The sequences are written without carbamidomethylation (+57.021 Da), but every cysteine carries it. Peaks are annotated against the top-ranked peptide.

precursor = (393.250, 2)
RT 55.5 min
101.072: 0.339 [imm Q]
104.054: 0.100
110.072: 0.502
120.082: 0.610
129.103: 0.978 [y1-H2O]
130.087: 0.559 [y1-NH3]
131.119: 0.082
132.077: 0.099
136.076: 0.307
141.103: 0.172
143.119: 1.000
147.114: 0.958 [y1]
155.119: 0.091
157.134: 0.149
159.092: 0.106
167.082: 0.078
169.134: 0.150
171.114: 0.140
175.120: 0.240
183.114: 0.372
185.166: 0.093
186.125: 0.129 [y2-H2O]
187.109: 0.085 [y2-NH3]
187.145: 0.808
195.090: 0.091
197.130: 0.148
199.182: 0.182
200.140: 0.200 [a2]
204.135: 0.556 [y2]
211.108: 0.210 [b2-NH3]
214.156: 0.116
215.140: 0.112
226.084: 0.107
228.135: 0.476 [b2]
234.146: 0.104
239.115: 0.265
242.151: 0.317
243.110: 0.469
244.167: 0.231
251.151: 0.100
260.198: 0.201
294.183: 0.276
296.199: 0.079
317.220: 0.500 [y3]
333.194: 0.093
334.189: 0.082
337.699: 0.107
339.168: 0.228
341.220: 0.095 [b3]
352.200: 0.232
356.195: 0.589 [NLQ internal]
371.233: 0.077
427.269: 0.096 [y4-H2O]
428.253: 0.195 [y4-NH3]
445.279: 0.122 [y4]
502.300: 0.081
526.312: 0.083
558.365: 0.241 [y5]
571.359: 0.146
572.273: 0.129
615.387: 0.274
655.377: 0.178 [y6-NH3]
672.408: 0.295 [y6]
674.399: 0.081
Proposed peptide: LNLQIGK [confident, 99%]
PTMs: none
Share of listed intensity explained: 42%
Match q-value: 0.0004
Species: Candida albicans
Neutral mass: 784.485 Da
Residues whose order the peaks leave open: none

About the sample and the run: Taxon: Candida albicans. Experimental condition: material: isolated mitochondria; extract: FASP trypsin digest. The peptides result from digestion with trypsin. Note that the data were acquired on LTQ Orbitrap Elite with HCD fragmentation.